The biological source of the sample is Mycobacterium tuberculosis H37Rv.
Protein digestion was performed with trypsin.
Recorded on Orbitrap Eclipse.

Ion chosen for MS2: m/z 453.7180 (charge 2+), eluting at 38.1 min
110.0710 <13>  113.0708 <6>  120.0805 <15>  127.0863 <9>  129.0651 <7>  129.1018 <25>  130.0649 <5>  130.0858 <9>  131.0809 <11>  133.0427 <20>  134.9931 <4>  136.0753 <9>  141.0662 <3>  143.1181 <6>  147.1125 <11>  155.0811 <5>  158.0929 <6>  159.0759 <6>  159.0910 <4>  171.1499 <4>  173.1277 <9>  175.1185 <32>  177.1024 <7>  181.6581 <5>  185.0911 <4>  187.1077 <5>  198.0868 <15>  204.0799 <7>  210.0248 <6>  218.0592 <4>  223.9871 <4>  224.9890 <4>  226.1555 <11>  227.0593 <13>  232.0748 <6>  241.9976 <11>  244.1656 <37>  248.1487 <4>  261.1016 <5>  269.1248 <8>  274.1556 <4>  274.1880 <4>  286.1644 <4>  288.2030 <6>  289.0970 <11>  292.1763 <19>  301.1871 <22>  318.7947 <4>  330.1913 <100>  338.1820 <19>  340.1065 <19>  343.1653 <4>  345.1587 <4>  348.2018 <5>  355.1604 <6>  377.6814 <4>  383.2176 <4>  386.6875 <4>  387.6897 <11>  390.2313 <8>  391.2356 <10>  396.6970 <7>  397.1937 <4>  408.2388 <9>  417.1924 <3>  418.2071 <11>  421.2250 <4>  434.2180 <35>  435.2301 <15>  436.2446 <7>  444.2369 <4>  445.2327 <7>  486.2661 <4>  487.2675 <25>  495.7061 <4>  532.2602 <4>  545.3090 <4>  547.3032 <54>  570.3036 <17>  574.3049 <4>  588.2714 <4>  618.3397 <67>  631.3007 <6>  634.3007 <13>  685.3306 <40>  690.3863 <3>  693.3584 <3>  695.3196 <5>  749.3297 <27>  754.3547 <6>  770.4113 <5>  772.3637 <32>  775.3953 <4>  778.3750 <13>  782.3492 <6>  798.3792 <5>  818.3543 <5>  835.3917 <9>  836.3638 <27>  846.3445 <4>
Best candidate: AGC[Carbamidomethyl]AIC[Carbamidomethyl]VR - high, 99%
Mods: carbamidomethylation on C3 and carbamidomethylation on C6; Formula: C35H63N13O11S2; Theoretical neutral mass: 905.4211 Da; Intensity explained: 24%; Bond coverage: 7 of 7; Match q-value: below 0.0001; Neutral mass: 905.421 Da; Order taken from the database: none
Interpreted peaks: 618.3397 is y5, 547.3032 is y4, 434.2180 is y3, 175.1185 is y1, 133.0427 is immonium C(cam), 778.3750 is y6, 289.0970 is b3, 835.3917 is y7, 129.0651 is b2, 158.0929 is y1-NH3, 261.1016 is a3, 345.1587 is internal C[Carbamidomethyl]AI, 274.1880 is y2, 274.1556 is y4 2+, 417.1924 is y3-NH3
Probable second peptide in the scan: ASDM[Oxidation]WGPK [z=2] - 147.1125 is y1, 159.0759 is b2, 244.1656 is y2, 301.1871 is y3, 487.2675 is y4, 634.3007 is y5, 749.3297 is y6, 836.3638 is y7